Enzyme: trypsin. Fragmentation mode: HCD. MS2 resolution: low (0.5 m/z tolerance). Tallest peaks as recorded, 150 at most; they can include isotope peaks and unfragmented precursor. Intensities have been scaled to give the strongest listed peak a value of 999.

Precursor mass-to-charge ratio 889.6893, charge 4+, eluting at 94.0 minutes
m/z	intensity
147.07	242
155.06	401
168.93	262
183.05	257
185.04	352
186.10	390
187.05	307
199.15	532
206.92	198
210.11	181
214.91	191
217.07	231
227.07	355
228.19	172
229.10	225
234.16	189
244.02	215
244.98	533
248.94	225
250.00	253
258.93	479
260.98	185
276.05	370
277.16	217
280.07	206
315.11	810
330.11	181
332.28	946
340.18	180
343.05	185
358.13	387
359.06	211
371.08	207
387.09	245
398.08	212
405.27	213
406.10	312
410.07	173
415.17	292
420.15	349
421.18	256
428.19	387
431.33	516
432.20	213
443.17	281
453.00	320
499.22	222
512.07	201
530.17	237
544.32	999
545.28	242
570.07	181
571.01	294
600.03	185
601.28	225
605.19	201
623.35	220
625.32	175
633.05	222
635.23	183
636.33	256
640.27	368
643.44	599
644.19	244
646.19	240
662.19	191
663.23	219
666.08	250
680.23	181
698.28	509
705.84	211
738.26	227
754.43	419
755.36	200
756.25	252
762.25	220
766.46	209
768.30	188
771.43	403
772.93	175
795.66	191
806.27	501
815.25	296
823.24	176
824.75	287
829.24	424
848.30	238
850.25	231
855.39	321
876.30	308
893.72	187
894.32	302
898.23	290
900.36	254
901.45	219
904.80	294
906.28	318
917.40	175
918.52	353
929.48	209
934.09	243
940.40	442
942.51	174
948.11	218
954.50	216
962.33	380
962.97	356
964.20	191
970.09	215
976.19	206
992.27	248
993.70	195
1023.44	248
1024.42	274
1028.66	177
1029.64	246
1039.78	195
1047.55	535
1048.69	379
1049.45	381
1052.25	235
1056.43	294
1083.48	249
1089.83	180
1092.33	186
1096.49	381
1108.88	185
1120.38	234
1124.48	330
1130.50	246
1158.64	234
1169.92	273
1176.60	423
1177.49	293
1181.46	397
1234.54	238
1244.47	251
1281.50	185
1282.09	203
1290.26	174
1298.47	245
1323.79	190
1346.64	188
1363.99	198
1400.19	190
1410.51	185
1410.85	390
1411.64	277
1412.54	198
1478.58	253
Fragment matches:
- 147.07: y1
- 332.28: y2
- 431.33: y3
- 544.32: y4
- 643.44: y5
- 771.43: y6
- 918.52: y7
- 1047.55: y8
- 1176.60: y9
- 1323.79: y10
- 1410.85: y11
- 906.28: y15 2+
- 155.06: b2
- 343.05: b4
- 1158.64: y9-H2O
- 545.28: y4 M+1
- 1048.69: y8 M+1
- 1177.49: y9 M+1
Putative IDs:
1) GPSTLDELFEELDKNGDGEVSFEEFQVLVK[+57.0215]K (75%)
2) GPSTLDELFEELDKNGDGEVSFEEFQVLVKK[+57.0215] (15%)